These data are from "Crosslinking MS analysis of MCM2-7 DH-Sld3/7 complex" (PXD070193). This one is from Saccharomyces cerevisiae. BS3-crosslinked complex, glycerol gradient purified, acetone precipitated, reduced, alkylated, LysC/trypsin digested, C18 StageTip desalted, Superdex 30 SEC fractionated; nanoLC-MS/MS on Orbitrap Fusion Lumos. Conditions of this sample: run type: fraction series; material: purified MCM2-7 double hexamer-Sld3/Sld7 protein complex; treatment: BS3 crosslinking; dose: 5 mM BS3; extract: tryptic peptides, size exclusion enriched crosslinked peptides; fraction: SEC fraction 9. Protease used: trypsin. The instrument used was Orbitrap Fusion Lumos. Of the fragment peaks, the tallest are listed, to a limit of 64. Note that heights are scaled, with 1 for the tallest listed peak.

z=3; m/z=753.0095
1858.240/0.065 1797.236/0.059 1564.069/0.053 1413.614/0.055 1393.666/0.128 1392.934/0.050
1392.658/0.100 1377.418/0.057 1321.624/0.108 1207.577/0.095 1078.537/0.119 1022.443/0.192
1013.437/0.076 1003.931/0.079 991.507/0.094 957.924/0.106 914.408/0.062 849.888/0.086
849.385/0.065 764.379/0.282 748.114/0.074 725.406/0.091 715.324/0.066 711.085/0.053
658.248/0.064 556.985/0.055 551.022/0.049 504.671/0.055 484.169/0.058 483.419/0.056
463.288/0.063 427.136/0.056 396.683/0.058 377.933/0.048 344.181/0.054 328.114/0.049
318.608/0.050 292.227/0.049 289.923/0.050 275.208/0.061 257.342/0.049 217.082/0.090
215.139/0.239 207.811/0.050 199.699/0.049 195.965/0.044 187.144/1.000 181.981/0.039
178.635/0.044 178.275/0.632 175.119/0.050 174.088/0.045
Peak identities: y2 (275.208) | y4 (463.288) | y7 (764.379) | y9 (991.507) | y10 (1078.537) | y11 (1207.577) | y12 (1321.624) | y13 (1392.658) | y16++ (849.385) | b2 (215.139) | b3 (344.181) | y19-NH3++ (1013.437) | a2 (187.144) | internal ES (217.082) | y16++ 13C (849.888) | y13 13C (1393.666)
Match: TIESESSMANESNIGDESTKK [99%]
Modified residues: none | Chemical formula: C89H149N25O41S | Theoretical neutral mass: 2256.0064 Da | Bonds covered: 11 of 20 | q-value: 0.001 | Source protein: Minichromosome maintenance protein 5 (MCM5, P29496) | Position in protein: 214-234 | Observed mass: 2256.007 Da | Cleavage: one end was not made by the enzyme